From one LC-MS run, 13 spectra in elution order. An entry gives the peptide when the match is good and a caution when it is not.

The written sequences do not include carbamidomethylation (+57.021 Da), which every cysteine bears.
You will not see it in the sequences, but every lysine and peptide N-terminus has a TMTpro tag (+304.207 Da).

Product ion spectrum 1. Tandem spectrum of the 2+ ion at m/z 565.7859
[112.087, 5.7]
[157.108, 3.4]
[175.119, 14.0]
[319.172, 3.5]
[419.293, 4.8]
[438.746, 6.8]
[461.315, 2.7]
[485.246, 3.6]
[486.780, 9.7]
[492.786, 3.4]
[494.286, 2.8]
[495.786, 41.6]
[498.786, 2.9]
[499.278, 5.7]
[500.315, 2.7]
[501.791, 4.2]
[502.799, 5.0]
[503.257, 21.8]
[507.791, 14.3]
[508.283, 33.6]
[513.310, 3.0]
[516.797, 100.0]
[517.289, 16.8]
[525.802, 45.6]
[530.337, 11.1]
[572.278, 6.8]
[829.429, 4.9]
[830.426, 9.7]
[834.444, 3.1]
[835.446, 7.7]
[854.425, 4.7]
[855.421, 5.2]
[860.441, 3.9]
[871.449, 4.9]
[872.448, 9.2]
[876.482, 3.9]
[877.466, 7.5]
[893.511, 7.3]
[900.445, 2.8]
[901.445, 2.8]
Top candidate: RS(+79.97)PSGSR (confidence 95%)
Mods: phosphorylation on S2
Chemical formula: C36[13C]7H77N14[15N]2O17P
Monoisotopic mass: 1129.5566 Da
Explained intensity: 38%
Backbone bonds with an ion: 4 of 6
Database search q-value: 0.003
Peak identities: imm(R-NH3) 112.087, y1-H2O 157.108, y1 175.119, y3 319.172, b1 461.315, y5-H2O 485.246, y5 503.257, p-H3PO4^2+ 516.797, b2-H3PO4 530.337, y6-H3PO4 572.278

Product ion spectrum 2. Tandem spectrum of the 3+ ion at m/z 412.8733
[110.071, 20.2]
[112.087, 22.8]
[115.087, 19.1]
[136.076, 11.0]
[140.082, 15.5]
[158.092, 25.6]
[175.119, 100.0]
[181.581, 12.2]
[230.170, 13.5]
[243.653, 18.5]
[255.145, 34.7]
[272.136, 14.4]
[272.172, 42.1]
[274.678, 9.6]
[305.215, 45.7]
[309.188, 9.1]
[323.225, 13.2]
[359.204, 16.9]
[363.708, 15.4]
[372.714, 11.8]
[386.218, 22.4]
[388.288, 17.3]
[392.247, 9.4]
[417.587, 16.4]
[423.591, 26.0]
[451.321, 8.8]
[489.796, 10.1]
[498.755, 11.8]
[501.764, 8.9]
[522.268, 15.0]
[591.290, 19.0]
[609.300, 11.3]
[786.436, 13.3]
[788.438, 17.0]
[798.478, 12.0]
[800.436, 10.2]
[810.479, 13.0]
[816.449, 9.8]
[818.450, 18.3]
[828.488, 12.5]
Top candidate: SRS(+79.97)YSPR (confidence 95%)
Mods: phosphorylation on S3
Chemical formula: C43[13C]7H83N14[15N]2O18P
Monoisotopic mass: 1235.5984 Da
Explained intensity: 48%
Backbone bonds with an ion: 6 of 6
Peak identities: imm(R-NH3) 112.087, imm(Y) 136.076, y1-NH3 158.092, y1 175.119, y2-NH3 255.145, y2 272.172, b2^2+ 274.678, whole tag 305.215, b3-H3PO4^2+ 309.188, y3 359.204, b1 392.247, y4 522.268, y5-H3PO4 591.290

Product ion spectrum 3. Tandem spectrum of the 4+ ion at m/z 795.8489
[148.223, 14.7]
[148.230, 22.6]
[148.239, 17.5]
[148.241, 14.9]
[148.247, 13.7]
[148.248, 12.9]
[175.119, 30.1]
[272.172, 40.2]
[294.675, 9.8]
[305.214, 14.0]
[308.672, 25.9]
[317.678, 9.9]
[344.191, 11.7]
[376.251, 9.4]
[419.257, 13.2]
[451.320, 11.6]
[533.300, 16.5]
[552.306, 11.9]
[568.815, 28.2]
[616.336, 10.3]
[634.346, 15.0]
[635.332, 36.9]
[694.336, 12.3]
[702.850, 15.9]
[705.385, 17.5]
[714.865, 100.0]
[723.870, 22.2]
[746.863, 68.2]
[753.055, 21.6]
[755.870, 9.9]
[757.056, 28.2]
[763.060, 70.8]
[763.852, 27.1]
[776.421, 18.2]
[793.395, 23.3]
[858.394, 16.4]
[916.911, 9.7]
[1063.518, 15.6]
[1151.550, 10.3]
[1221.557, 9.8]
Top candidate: NNTAAETEDDES(+79.97)DGEDRGGGTSGSLRR (confidence 75%); NNTAAET(+79.97)EDDESDGEDRGGGTSGSLRR (confidence 15%)
Too few site-determining ions to place the modification firmly.
Peak identities (best match): y1 175.119, whole tag 305.214, b1 419.257, b2 533.300, y11^2+ 552.306, b3-H2O 616.336, b3 634.346, y14-NH3^2+ 694.336, y14^2+ 702.850, b4 705.385, b5 776.421, y18-H3PO4^2+ 916.911

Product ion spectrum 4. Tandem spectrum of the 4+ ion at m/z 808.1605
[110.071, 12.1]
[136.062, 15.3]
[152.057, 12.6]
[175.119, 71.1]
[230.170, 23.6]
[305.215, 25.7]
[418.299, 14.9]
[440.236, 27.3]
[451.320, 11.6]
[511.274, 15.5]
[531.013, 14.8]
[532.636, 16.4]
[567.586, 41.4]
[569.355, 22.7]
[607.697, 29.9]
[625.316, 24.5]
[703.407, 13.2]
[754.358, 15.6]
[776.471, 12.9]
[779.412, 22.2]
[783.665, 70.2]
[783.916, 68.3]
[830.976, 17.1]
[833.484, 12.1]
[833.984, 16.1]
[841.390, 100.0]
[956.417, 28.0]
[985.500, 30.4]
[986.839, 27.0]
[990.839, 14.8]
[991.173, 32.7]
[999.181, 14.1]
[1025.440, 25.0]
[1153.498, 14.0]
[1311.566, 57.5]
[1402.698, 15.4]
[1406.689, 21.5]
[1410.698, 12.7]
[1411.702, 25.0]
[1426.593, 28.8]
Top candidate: LKGNKHDDGTQS(+79.97)DSENAGAHR (confidence 95%); LKGNKHDDGT(+79.97)QSDSENAGAHR (confidence 5%)
Too few site-determining ions to place the modification firmly.
Mods: phosphorylation on S12
Chemical formula: C112[13C]21H217N36[15N]6O48P
Monoisotopic mass: 3228.6095 Da
Explained intensity: 62%
Backbone bonds with an ion: 11 of 20
Peak identities (best match): imm(H) 110.071, y1 175.119, whole tag 305.215, b1 418.299, y4 440.236, y5 511.274, b6^3+ 531.013, b7^3+ 569.355, b8^3+ 607.697, y6 625.316, y7 754.358, p-H3PO4^4+ 783.665, p-H3PO4^4+ isotope 783.916, y8 841.390, y9 956.417, y10-H3PO4 1025.440, y11-H3PO4 1153.498, y13-H3PO4 1311.566, y14-H3PO4 1426.593

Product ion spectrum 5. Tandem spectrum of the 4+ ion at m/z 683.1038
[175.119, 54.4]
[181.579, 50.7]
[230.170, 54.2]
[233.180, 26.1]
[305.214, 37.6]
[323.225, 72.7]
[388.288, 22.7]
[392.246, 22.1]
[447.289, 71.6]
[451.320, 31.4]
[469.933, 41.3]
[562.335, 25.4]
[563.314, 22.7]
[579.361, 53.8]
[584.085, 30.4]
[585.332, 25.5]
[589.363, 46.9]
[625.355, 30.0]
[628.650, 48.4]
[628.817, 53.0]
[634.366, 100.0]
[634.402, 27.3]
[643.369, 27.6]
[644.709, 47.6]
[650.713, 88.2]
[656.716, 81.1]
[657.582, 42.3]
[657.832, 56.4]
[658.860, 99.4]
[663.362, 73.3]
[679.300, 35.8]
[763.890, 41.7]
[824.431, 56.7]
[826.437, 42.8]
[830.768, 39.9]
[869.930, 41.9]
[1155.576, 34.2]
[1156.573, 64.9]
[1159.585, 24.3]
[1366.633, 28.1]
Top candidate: SKS(+79.97)PDAGSKAESSENSR (confidence 90%)
Mods: phosphorylation on S3
Chemical formula: C91[13C]21H189N26[15N]6O43P
Monoisotopic mass: 2728.3851 Da
Explained intensity: 19%
Backbone bonds with an ion: 5 of 16
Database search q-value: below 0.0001
Peak identities: y1 175.119, whole tag 305.214, b1 392.246, b3-H3PO4^2+ 447.289, b7-NH3^2+ 657.832, y6 679.300, y12^2+ 763.890, y14^2+ 869.930

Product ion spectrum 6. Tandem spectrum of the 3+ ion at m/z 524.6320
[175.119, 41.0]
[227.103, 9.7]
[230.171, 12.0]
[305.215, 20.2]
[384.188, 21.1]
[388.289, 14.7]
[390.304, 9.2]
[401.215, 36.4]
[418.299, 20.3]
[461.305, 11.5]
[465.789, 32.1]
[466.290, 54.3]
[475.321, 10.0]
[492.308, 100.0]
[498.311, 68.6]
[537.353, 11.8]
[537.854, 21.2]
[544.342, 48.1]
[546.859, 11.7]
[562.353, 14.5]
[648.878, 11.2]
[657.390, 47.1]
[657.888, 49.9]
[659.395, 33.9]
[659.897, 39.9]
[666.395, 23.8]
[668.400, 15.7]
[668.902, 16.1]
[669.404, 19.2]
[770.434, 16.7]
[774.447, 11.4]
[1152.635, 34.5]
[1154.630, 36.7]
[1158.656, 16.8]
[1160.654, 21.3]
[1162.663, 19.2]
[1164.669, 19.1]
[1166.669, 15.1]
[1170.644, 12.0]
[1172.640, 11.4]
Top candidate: LGS(+79.97)PKPER (confidence 99%)
Mods: phosphorylation on S3
Chemical formula: C54[13C]14H117N14[15N]4O21P
Monoisotopic mass: 1570.8729 Da
Explained intensity: 24%
Backbone bonds with an ion: 5 of 7
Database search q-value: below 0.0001
Peak identities: y1 175.119, whole tag 305.215, y3-NH3 384.188, a1 390.304, y3 401.215, b1 418.299, y5^2+ 465.789, b2 475.321, b5-H3PO4^2+ 537.353, b3-H3PO4 544.342

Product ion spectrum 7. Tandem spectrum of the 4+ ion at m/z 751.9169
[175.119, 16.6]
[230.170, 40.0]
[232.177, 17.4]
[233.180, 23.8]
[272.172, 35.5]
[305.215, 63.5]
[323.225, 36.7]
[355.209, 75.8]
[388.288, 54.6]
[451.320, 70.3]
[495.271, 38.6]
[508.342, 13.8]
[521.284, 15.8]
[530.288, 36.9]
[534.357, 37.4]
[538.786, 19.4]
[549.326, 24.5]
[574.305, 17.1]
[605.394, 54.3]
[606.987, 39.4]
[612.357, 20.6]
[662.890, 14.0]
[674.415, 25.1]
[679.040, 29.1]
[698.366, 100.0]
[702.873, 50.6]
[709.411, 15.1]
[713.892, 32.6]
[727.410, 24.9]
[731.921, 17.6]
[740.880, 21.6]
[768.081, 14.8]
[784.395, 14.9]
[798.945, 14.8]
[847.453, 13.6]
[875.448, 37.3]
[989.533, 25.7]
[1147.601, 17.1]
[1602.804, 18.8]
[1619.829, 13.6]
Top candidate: KSTGDSQNLGSSS(+79.97)PSKK (confidence 60%); KSTGDSQNLGSS(+79.97)SPSKK (confidence 15%); KSTGDSQNLGS(+79.97)SSPSKK (confidence 15%)
Too few site-determining ions to place the modification firmly.
Peak identities (best match): whole tag 305.215, y1 451.320, y4^2+ 534.357, b5^2+ 549.326, b8^2+ 713.892, b10^2+ 798.945

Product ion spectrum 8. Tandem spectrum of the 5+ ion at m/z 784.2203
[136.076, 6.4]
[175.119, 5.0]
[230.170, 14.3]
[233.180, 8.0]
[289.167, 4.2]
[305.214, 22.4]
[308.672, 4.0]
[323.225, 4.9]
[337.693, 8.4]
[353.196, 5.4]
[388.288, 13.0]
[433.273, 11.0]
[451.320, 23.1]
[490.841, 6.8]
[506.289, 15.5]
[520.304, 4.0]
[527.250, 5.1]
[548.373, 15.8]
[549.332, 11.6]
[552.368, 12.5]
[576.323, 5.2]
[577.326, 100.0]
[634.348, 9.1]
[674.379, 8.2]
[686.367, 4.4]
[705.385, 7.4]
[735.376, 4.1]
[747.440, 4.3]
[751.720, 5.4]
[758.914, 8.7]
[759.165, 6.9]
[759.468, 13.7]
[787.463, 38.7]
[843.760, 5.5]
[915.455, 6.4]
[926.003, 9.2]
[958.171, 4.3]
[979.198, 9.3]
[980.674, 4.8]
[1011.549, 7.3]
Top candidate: GSGAPLPPS(+79.97)GSKDQVGGGGEFGGHDKPK (confidence 45%); GSGAPLPPSGS(+79.97)KDQVGGGGEFGGHDKPK (confidence 40%)
Too few site-determining ions to place the modification firmly.
Peak identities (best match): whole tag 305.214, y1 451.320, y3^2+ 490.841, b3 506.289, y2 548.373, a4 549.332, b4 577.326, b5 674.379, y8^2+ 747.440, a6 759.468, b6 787.463, y13^2+ 926.003, y3 980.674

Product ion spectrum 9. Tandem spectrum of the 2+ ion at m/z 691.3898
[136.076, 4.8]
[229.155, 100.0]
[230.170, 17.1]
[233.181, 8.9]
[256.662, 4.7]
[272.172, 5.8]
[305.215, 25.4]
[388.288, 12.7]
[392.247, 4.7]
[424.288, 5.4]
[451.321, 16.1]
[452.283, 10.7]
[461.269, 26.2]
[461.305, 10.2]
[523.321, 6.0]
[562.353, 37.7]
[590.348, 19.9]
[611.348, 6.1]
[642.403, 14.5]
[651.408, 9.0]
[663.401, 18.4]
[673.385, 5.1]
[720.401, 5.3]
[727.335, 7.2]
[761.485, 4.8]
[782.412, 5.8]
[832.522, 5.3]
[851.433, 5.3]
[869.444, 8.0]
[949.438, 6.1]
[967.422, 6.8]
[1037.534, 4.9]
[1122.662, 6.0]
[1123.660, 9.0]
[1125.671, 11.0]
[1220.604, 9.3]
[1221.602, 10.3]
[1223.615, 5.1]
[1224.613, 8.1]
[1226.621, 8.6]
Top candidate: FAGAS(+79.97)IK (confidence 90%)
Mods: phosphorylation on S5
Chemical formula: C48[13C]14H103N10[15N]4O18P
Monoisotopic mass: 1380.7663 Da
Explained intensity: 19%
Backbone bonds with an ion: 3 of 6
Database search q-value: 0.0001
Peak identities: whole tag 305.215, a1 424.288, y1 451.321, b1 452.283, b2 523.321, p-H3PO4^2+ 642.403, b5-H3PO4 720.401, y5-H3PO4 761.485, y6-H3PO4 832.522

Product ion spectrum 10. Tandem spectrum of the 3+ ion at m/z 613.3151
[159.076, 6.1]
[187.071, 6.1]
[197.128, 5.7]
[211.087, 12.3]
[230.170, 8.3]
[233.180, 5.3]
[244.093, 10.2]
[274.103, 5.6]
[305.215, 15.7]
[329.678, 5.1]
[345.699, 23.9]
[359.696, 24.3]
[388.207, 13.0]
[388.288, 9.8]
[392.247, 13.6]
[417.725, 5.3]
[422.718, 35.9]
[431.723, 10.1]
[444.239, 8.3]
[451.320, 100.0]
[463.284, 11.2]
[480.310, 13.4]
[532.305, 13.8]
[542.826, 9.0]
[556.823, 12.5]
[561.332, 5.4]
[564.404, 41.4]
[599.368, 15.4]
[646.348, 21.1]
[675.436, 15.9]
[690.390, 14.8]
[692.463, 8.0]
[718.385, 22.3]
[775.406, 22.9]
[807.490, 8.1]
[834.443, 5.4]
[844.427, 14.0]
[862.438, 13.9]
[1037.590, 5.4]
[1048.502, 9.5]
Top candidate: LQDEDASSTQQRR (confidence 90%)
Mods: only the fixed ones
Chemical formula: C67[13C]7H125N23[15N]2O29
Monoisotopic mass: 1836.9251 Da
Explained intensity: 20%
Backbone bonds with an ion: 3 of 12
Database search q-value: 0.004
Peak identities: y6^2+ 388.207, y7-H2O^2+ 422.718, y7^2+ 431.723, y6 775.406, y7-H2O 844.427, y7 862.438, y9 1048.502

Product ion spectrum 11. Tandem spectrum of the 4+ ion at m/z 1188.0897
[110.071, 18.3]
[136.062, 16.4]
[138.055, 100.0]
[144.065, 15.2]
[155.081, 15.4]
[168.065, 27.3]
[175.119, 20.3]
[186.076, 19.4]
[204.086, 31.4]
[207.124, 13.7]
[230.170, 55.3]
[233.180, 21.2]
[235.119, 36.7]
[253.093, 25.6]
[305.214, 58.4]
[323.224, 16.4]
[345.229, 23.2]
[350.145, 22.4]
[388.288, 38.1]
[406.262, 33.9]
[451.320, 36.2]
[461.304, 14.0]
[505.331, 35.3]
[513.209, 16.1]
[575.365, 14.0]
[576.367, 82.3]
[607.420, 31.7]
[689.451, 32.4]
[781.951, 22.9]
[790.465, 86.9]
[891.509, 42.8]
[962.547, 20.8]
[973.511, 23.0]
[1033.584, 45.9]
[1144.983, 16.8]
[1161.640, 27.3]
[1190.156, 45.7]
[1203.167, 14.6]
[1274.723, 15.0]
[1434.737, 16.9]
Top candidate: TVAISDAAQLPHDYCTT(+79.97)PGGTLFSTT(+79.97)PGGTRIIYDRK (confidence 20%); TVAISDAAQLPHDYCTTPGGTLFS(+79.97)TT(+79.97)PGGTRIIYDRK (confidence 10%); TVAISDAAQLPHDYCT(+79.97)TPGGTLFSTT(+79.97)PGGTRIIYDRK (confidence 5%); TVAISDAAQLPHDYCTTPGGT(+79.97)LFSTT(+79.97)PGGTRIIYDRK (confidence 5%)
Too few site-determining ions to place the modification firmly.
Peak identities (best match): imm(H) 110.071, int PG 155.081, int PH-CO 207.124, int PH 235.119, int HD 253.093, whole tag 305.214, int PHD 350.145, b1 406.262, y1 451.320, b2 505.331, int PHDY 513.209, b3 576.367, y2 607.420, b4 689.451, y11-NH3^2+ 781.951, y11^2+ 790.465, b6 891.509, b7 962.547, b8 1033.584, b9 1161.640, b10 1274.723

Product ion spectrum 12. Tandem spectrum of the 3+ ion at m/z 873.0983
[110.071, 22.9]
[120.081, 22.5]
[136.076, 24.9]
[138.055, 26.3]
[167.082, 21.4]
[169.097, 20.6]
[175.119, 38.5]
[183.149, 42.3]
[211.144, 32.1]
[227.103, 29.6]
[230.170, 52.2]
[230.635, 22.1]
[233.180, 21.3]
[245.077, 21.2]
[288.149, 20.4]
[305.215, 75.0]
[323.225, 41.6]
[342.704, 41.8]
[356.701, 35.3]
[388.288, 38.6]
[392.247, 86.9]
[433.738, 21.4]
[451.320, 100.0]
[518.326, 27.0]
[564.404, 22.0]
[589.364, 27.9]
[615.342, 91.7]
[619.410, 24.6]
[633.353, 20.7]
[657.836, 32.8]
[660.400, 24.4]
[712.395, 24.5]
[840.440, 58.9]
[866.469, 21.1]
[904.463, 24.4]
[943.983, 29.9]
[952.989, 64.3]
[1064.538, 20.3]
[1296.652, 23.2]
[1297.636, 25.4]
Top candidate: SPGS(+79.97)PPGPELPIETALDDRER (confidence 90%)
Mods: phosphorylation on S4
Chemical formula: C103[13C]7H179N28[15N]2O41P
Monoisotopic mass: 2616.2757 Da
Explained intensity: 56%
Backbone bonds with an ion: 7 of 20
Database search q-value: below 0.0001
Peak identities: y1 175.119, int LP-CO 183.149, int LP 211.144, int PE 227.103, y3^2+ 230.635, y4^2+ 288.149, whole tag 305.215, b1 392.247, a3 518.326, b4-H3PO4 615.342, y11^2+ 657.836, b5-H3PO4 712.395, p-H3PO4^3+ 840.440, b7-H3PO4 866.469, y16^2+ 904.463, y17-H2O^2+ 943.983, y17^2+ 952.989, y20-H3PO4^2+ 1064.538, y11-H2O 1296.652, y11-NH3 1297.636

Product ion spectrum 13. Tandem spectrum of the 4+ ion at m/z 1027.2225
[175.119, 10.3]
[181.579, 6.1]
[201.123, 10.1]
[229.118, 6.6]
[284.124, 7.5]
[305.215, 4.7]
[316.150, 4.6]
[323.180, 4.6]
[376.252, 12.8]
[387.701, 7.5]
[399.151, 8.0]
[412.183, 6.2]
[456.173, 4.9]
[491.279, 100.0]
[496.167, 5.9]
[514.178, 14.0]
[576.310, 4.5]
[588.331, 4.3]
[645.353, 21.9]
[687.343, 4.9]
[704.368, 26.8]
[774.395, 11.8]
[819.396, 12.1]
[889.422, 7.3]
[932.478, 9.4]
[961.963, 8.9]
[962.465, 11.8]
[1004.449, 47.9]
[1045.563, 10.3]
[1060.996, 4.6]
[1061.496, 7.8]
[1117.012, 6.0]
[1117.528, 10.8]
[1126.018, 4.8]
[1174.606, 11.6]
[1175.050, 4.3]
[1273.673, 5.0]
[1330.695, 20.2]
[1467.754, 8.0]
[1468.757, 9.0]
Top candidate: ADPGEDDLGGTVDIVES(+79.97)EPENDHGVELLDQNSSIR (confidence 95%)
Mods: phosphorylation on S17
Chemical formula: C161[13C]7H267N44[15N]2O71P
Monoisotopic mass: 4104.8609 Da
Explained intensity: 92%
Backbone bonds with an ion: 19 of 34
Peak identities: y1 175.119, int TV 201.123, int DL 229.118, int PGE 284.124, whole tag 305.215, int TVD 316.150, b1 376.252, int DPGE 399.151, int PEND 456.173, b2 491.279, int PGEDD 514.178, y5 576.310, b3 588.331, b4 645.353, y6-NH3 687.343, y6 704.368, b5 774.395, y7 819.396, b6 889.422, y8 932.478, y17^2+ 961.963, y17^2+ isotope 962.465, b7 1004.449, y9 1045.563, y19-H3PO4^2+ 1060.996, y19-H3PO4^2+ isotope 1061.496, b8 1117.528, y10 1174.606, y21-H3PO4^2+ 1175.050, y11 1273.673, y12 1330.695, y13 1467.754, y13 isotope 1468.757

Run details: This sample is of Homo sapiens origin. Organoids were sonicated and digested with trypsin on S-Traps, then labelled in five TMTpro 16-plexes with a pooled reference channel. Peptides were split for high-pH reverse-phase fractionation (8 fractions) and Fe-NTA phosphopeptide enrichment (5 fractions), then analysed on an Orbitrap Fusion Lumos. Recorded for this sample: material: cortical organoids. The digesting enzyme was trypsin. MS instrument: Orbitrap Fusion Lumos | fragmentation: HCD.